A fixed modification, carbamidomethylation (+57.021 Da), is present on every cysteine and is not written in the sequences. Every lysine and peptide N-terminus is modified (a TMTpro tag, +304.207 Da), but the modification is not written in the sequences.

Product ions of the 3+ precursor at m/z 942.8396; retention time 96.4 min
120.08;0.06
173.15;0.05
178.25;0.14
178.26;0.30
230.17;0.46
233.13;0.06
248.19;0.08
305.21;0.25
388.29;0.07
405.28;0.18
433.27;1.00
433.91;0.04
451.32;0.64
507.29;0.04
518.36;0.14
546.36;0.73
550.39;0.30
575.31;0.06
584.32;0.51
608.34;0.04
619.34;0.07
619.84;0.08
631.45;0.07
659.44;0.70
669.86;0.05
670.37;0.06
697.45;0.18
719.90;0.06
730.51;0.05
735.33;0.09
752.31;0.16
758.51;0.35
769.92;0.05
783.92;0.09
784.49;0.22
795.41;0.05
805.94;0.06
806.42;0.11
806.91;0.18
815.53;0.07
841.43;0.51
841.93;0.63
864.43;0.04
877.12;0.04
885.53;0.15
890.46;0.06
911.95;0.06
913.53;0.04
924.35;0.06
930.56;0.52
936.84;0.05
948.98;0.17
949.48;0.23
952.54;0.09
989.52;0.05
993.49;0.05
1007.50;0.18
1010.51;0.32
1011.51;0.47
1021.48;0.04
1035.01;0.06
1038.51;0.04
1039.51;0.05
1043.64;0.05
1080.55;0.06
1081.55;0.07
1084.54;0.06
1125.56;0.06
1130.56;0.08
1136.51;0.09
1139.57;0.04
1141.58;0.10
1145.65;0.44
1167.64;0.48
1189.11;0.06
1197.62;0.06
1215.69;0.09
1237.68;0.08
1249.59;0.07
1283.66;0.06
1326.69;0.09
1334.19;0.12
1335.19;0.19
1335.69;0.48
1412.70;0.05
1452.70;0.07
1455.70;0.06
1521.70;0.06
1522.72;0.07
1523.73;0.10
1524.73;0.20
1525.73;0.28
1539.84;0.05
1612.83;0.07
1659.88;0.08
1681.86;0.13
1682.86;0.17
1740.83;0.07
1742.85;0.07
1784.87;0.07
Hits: unidentified
Neutral mass: 2825.497 Da

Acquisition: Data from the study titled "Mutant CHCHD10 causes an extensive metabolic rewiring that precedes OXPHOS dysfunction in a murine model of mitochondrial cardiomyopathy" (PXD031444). Sample origin: Mus musculus. Sample conditions: material: heart. Digest: trypsin. Acquisition details: instrument Orbitrap Fusion Lumos, fragmentation HCD.